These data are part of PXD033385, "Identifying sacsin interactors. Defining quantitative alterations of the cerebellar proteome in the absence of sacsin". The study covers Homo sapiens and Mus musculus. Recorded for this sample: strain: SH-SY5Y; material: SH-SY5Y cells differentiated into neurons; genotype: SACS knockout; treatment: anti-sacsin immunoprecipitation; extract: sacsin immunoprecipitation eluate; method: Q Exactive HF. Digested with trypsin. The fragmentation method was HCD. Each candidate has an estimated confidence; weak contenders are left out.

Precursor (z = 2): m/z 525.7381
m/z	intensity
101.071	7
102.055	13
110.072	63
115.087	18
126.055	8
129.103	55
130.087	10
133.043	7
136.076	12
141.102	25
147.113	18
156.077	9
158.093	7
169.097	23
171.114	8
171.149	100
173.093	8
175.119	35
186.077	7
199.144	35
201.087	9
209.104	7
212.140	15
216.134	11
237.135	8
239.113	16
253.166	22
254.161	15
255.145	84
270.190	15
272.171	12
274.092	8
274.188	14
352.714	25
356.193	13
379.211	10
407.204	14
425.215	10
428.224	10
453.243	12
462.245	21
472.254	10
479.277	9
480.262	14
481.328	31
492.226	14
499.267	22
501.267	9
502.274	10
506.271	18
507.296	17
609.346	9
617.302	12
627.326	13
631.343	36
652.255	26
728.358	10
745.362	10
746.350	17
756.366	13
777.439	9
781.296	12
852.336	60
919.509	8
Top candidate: VVAEC(cam)GC(cam)QK
Certainty: 0.99
Modified residues: carbamidomethylation on C5 and carbamidomethylation on C7; Monoisotopic mass: 1049.4634 Da; Matched intensity: 30%; Bond coverage: 5 of 8; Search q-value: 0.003; Species: Homo sapiens; Precursor neutral mass: 1049.462 Da; Order not shown by the fragments: G6-Q8
Identified fragments: 101.071 -> immonium Q | 102.055 -> immonium E | 129.103 -> y_1-H2O+ | 130.087 -> y_1-NH3+ | 133.043 -> immonium C(cam) | 147.113 -> y_1+ | 171.149 -> a_2+ | 199.144 -> b_2+ | 492.226 -> y_4+ | 652.255 -> y_5+ | 781.296 -> y_6+ | 852.336 -> y_7+